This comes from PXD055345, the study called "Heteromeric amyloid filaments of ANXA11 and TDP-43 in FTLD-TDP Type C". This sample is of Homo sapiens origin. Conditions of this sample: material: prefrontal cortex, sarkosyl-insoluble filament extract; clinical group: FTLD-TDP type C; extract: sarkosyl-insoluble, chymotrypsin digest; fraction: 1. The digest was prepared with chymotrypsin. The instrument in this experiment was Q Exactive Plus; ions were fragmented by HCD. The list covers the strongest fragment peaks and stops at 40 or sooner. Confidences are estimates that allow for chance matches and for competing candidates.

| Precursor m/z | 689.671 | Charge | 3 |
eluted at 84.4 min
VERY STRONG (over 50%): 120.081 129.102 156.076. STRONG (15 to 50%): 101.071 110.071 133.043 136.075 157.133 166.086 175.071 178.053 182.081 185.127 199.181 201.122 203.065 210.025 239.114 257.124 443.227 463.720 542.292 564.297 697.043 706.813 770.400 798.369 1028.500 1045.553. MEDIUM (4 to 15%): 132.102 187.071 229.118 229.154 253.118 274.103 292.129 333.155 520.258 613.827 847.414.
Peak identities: 101.071 -> imm. Q | 110.071 -> imm. H | 156.076 -> y1 | 175.071 -> a2 | 203.065 -> b2 | 239.114 -> y2-18 | 257.124 -> y2 | 274.103 -> b3 | 443.227 -> y4 | 463.720 -> b9^2+ | 520.258 -> b10^2+ | 542.292 -> y5 | 706.813 -> b13^2+ | 770.400 -> y7 | 798.369 -> b8 | 847.414 -> b16-18^2+ | 1028.500 -> y9
First choice: SDATSKAHQLEEDIVSVTH [firm]
Mods: none
Chemical formula: C86H139N25O34
Calculated mass: 2065.9916 Da
Backbone bonds with an ion: 11 of 18
Source protein: Tax1-binding protein 1 (TAX1BP1, Q86VP1)
Protein positions: 225-243
Peptide ends: one end was not made by the enzyme